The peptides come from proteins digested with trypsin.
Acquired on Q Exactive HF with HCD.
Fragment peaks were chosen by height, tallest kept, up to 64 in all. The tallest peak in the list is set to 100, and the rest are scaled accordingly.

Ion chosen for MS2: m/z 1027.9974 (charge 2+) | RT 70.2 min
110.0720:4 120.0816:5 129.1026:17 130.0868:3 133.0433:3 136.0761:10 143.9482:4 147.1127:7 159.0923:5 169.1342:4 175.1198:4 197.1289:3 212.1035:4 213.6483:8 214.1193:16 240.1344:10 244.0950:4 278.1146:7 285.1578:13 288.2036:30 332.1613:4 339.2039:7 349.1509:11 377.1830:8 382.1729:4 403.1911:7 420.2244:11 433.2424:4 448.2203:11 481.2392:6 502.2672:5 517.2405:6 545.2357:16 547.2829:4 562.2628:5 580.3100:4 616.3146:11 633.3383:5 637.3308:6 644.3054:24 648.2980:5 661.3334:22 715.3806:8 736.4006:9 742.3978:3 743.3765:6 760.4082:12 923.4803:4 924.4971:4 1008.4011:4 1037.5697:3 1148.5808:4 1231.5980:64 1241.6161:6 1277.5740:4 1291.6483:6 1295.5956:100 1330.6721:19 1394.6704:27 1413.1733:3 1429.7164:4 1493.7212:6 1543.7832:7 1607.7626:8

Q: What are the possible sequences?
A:
#1 GGVAYNVVPAEM(ox)DVSFDLR 99%

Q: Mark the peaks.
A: y1 at 175.1198 | y2 at 288.2036 | y5 at 637.3308 | y6 at 736.4006 | y11 at 1295.5956 | y11 2+ at 648.2980 | y12 at 1394.6704 | y13 at 1493.7212 | y14 at 1607.7626 | b3 at 214.1193 | b4 at 285.1578 | b5 at 448.2203 | b6 at 562.2628 | b7 at 661.3334 | b8 at 760.4082 | y11-CH4SO at 1231.5980 | y11-H2O at 1277.5740 | y12-CH4SO at 1330.6721 | y14-CH4SO at 1543.7832 | b6-NH3 at 545.2357 | b7-NH3 at 644.3054 | b8-H2O at 742.3978 | b8-NH3 at 743.3765 | a5 at 420.2244 | a7 at 633.3383 | int VP-CO at 169.1342 | int VP at 197.1289 | int YN at 278.1146 | int AYN at 349.1509 | int YNV at 377.1830 | imm. F at 120.0816 | imm. Y at 136.0761

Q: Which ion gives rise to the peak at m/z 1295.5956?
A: The m/z 1295.5956 peak is y11, meaning the last 11 residues (PAEMDVSFDLR), charge 1+.

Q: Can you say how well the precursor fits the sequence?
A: m/z (calc) = 1027.9962; error = +1.1 ppm.